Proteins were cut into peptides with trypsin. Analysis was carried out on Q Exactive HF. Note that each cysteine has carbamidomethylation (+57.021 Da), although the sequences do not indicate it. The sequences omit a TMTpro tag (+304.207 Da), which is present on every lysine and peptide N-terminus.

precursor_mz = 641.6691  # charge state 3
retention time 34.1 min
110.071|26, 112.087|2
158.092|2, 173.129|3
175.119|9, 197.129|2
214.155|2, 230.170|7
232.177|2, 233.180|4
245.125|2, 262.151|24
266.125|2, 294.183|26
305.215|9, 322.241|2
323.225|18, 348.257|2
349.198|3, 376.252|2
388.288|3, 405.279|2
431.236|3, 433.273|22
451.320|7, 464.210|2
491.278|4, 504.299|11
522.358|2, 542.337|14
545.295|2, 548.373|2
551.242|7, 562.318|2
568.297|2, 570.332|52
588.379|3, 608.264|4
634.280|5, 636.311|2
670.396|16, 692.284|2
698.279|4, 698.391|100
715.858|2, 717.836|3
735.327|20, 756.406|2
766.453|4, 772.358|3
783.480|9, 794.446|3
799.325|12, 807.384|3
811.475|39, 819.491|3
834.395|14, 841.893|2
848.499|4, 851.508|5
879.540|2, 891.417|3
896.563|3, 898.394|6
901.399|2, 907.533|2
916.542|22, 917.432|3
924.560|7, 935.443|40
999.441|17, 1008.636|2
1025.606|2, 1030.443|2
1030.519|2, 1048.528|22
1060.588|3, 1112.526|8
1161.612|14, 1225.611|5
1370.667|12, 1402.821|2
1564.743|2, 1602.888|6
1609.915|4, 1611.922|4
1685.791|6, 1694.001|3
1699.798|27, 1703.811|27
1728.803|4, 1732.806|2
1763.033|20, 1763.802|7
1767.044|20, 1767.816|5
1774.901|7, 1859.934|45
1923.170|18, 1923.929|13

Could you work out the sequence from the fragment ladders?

The precursor at m/z 641.6691, charge 3+, has a neutral mass of 1921.985 Da.

For the y series, read from the C-terminus and start from water plus a proton (19.018):
y1 175.119: +156.101 = R
y2 262.151: +87.032 = S
y4 464.210: +202.059 = a mass that would fit A + M, or D + S
y5 551.242: +87.032 = S
y6 698.279: +147.037 = M(+15.99)
y7 799.325: +101.046 = T
y8 898.394: +99.069 = V
y9 999.441: +101.047 = T
y10 1112.526: +113.085 = L/I
y11 1225.611: +113.085 = L/I
Difference between MH+ and the last y ion: 697.38 = an unresolved gap

Beginning at a proton (1.007), read the b ions from the N-terminus:
b1 433.273: +432.266 = Q with the terminal +304.21
b2 570.332: +137.059 = H
b3 698.391: +128.059 = Q
b4 811.475: +113.084 = L/I
b5 924.560: +113.085 = L/I
b6 1025.606: +101.046 = T

So far the sequence reads QHQLLTVTM[Oxidation]S[202.059 Da]SR, with masses in place of the unread parts. I and L are not distinguished.

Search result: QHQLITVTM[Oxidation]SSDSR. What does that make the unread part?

Gap 202.059 -> SD (202.059)
Its calculated mass is 1921.985 Da, and the precursor gives 1921.985.

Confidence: 99%
Matched peaks: 698.391 b3, 570.332 b2, 935.443 y9-CH4SO, 811.475 b4, 110.071 imm(H), 262.151 y2, 433.273 b1, 1048.528 y10-CH4SO, 735.327 y7-CH4SO, 999.441 y9, 670.396 a3, 834.395 y8-CH4SO, 1161.612 y11-CH4SO, 542.337 a2, 799.325 y7, 504.299 b6-H2O++, 783.480 a4, 305.215 whole tag, 175.119 y1, 1112.526 y10, 924.560 b5, 551.242 y5, 898.394 y8, 634.280 y6-CH4SO, 1225.611 y11, 698.279 y6, 794.446 b4-NH3, 896.563 a5, 1025.606 b6, 158.092 y1-NH3, 405.279 a1, 464.210 y4, 245.125 y2-NH3, 112.087 imm(R-NH3), 266.125 internal-HQ, 907.533 b5-NH3